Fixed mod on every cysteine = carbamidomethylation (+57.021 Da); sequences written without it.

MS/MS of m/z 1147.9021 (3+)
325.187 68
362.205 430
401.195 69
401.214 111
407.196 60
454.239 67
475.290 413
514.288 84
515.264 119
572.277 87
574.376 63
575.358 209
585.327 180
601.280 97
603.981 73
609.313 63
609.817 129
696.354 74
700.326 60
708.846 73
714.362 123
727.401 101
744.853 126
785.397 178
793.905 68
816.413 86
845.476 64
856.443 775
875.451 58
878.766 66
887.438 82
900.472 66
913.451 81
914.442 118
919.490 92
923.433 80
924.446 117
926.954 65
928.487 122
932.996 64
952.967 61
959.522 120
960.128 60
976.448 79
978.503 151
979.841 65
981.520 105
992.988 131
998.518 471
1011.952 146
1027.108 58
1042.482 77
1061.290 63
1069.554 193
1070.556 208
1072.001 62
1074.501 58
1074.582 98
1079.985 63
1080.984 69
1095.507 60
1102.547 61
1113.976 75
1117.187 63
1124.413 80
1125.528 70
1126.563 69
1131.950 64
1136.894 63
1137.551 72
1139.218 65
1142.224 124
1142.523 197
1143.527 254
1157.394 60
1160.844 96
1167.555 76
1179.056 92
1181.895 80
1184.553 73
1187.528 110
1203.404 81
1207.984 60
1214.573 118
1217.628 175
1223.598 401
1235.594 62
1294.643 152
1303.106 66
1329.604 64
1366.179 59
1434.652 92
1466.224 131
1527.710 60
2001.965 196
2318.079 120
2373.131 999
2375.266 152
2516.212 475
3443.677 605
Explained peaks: 362.205 = y4+ | 475.290 = y5+ | 514.288 = b5+ | 585.327 = b6+ | 696.354 = b7-H2O+ | 714.362 = b7+ | 785.397 = b8+ | 856.443 = b9+ | 914.442 = y18-NH3++ | 998.518 = b11+ | 1069.554 = b12+ | 1070.556 = b12+ 13C | 1126.563 = b13+ | 1142.224 = precursor-NH3+++ | 2373.131 = y24+
Top candidate: TDLALAEAAAAAGSEVGVCVVANDNNNGNVVISGAK
Certainty: 90%
Theoretical neutral mass: 3440.6842 Da; Precursor mass error: +0.1 ppm; Explained intensity: 33%; Backbone bonds with an ion: 10 of 35; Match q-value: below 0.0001; Protein match: Malonyl CoA-acyl carrier protein transacylase (CCNA_01746, A0A0H3C853); Location: 142-177; Taxon: Caulobacter vibrioides; Residues the ladder does not order: T1-L5, S14-V31, S33-K36

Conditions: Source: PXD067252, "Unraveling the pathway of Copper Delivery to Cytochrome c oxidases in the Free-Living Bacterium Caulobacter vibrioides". Sample from Caulobacter vibrioides NA1000. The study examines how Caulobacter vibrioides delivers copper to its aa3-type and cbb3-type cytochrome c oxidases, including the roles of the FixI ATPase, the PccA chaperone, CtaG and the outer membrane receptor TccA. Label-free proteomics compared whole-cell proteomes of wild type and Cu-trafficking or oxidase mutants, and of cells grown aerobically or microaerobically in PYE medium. enzyme=trypsin. Acquisition instrument: timsTOF Pro.